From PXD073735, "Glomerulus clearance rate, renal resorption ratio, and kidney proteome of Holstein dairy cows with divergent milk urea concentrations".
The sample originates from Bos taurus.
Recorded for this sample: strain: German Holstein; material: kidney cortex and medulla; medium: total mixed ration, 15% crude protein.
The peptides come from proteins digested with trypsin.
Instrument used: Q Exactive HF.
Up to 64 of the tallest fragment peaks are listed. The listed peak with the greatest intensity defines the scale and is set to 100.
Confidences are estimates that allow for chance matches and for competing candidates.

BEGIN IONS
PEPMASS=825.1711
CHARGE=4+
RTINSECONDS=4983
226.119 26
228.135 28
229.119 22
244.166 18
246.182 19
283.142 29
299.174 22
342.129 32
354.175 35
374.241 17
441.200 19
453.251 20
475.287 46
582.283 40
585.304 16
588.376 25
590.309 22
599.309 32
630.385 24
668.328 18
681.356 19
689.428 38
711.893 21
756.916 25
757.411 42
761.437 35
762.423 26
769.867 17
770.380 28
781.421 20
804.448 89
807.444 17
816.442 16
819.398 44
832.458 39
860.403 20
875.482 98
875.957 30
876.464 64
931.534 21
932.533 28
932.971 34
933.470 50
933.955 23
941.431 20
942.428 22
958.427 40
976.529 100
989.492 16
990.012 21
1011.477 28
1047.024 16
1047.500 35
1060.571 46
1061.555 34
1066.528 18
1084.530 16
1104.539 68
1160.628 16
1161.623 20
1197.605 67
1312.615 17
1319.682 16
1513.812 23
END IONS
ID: KKEPVGNDESIPEDVLNLDDLTADTLTNLK isolated at M+1 (prob. 0.85); or other (prob. 0.15)
PTMs: none; Theoretical neutral mass: 3295.6671 Da; Matched intensity: 51%; Backbone bonds with an ion: 16 of 29; Protein's organism: Bos taurus; Measured neutral mass: 3296.655 Da (M+1 peak); Residues whose order the peaks leave open: K1-S10, P12-D14, N28-K30
Peaks accounted for:
y9 976.529
y8 875.482
y7 804.448
b20++ 1104.539
b11 1197.605
b16++ iso1 876.464
b17++ iso1 933.470
y4 475.287
b15++ 819.398
y6 689.428
b17++ 932.971
internal PED 342.129
b11++ 599.309
b16++ 875.957
internal LN 228.135
y5 588.376
internal LD 229.119
b11-H2O++ 590.309
internal PEDV 441.200
b10-H2O 1066.528
internal PEDVLN 668.328
b14++ 769.867
y3 374.241
b10 1084.530
b19++ 1047.024
y12 1319.682